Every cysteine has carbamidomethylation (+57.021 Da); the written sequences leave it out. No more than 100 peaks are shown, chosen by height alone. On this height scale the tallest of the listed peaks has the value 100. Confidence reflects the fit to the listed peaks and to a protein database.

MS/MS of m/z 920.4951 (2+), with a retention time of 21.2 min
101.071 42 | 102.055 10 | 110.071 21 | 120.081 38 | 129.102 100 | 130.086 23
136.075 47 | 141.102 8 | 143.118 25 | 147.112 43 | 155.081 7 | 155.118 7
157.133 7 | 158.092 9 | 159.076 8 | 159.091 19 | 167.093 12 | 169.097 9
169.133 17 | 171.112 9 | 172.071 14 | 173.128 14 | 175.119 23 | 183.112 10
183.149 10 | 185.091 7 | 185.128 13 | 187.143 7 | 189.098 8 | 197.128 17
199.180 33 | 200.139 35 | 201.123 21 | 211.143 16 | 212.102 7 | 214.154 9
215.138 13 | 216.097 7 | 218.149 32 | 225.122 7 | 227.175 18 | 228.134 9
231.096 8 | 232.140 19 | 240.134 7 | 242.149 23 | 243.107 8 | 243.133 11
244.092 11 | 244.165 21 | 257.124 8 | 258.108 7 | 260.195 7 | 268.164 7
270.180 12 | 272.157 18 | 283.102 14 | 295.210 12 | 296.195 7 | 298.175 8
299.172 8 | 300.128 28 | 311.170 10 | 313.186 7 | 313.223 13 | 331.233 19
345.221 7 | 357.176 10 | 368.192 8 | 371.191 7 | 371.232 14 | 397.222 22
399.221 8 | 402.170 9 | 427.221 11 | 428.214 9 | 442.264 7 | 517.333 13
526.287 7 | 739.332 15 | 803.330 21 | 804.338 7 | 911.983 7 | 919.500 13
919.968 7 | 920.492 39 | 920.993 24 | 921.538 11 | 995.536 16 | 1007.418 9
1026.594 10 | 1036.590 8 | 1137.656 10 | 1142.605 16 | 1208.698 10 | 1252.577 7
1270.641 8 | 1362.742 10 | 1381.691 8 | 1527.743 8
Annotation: 129.102: y1-H2O, 136.075: Y immonium, 147.112: y1, 101.071: Q immonium, 920.492: prec++, 120.081: F immonium, 200.139: b2, 218.149: y2, 920.993: prec++ iso1, 130.086: y1-NH3, 201.123: y2-NH3, 331.233: y3, 1142.605: y10, 995.536: y9, 313.223: b3, 517.333: y5, 295.210: b3-H2O, 183.112: b2-NH3, 102.055: E immonium, 1381.691: y12-NH3, 371.191: LEQ internal, 911.983: prec-NH3++, 296.195: b3-NH3, 442.264: b4
Proposed sequence: AKLEQQFSYLDSVLAK
How sure: confident
Mods: none
Formula: C84H134N20O26
Monoisotopic mass: 1838.9778 Da
Precursor error: -1.2 ppm
Intensity explained: 40%
Bond coverage: 9 of 15
Residues whose order the peaks leave open: A1-K2, S8-D11, S12-V13

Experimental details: Proteins were proteolysed with trypsin. Instrument: Q Exactive HF, HCD.